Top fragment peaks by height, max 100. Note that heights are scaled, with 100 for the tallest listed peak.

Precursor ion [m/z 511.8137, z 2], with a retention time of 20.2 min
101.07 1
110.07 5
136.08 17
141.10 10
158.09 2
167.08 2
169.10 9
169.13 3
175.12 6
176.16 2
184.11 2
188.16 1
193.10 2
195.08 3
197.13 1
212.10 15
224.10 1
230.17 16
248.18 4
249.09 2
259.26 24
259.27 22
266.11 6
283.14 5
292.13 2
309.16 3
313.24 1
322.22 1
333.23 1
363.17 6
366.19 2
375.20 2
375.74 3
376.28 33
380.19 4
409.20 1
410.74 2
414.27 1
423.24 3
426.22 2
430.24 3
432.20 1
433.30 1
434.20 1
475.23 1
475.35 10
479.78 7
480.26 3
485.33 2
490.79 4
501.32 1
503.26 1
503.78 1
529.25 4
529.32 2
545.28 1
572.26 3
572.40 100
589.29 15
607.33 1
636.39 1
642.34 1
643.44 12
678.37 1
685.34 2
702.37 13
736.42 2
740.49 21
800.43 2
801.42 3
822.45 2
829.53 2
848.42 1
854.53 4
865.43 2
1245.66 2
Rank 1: APNPAPVK[TMT6plex] [0.99]
Chemical formula: C44[13C]4H80N11[15N]O12 | Monoisotopic mass: 1021.6123 Da | Error: +0.5 ppm | Explained intensity: 57% | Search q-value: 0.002 | Protein: 4-hydroxy-tetrahydrodipicolinate synthase (dapA, Q04796) | Protein positions: 248-255 | Precursor neutral mass: 1021.613 Da
Annotated peaks: y3 572.40, y1 376.28, y5 740.49, whole tag 230.17, internal PN 212.10, y4 643.44, y2 475.35, a2 141.10, b2 169.10, b4-NH3 363.17, b3-NH3 266.11, b3 283.14, y6 854.53, b4 380.19, internal PNP 309.16, internal PV-CO 169.13, internal PN-CO 184.11, internal PV 197.13, y4²⁺ 322.22, b5-NH3 434.20

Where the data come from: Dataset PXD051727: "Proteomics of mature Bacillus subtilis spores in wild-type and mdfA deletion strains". The biological source of the sample is Bacillus subtilis PY79. Proteins were subjected to digestion with trypsin. The instrument used was Orbitrap Fusion.